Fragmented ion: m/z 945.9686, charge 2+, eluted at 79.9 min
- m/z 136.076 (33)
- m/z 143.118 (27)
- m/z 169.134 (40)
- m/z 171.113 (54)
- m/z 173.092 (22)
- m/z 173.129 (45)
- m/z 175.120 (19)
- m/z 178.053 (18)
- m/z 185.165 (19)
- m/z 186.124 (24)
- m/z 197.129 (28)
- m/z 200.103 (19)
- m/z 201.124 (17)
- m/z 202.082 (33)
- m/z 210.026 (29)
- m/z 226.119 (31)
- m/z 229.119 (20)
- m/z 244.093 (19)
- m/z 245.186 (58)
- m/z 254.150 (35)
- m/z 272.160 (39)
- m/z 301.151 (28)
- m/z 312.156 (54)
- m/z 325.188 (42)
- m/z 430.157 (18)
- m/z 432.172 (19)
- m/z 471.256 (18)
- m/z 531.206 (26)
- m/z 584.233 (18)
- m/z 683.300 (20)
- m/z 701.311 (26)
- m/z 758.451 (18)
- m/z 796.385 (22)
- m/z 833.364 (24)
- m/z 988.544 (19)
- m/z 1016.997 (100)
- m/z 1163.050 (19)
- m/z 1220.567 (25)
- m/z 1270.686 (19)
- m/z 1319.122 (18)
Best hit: VATAQDDITGDGTTSNVLI (0.90)
Mods: none
Theoretical neutral mass: 1889.9218 Da
Precursor error: +0.4 ppm
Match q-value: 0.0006
Peptide ends: one end was not made by the enzyme
Order not fixed by the main ion series: V1-A2, A4-Q5, I8-V17
Annotated peaks: 143.118 (a(2)), 171.113 (b(2)), 245.186 (y(2)), 254.150 (b(3)-H2O), 272.160 (b(3)), 301.151 (int. TAQ), 325.188 (b(4)-H2O), 430.157 (int. AQDD), 471.256 (b(5)), 683.300 (b(7)-H2O), 701.311 (b(7)), 796.385 (b(8)-H2O)

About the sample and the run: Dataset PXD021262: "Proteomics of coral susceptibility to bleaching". Sample details: organism: Montipora capitata; material: coral tissue and skeletal matrix. The protein sample was treated with trypsin for digestion. Run on Q Exactive, fragmented with HCD.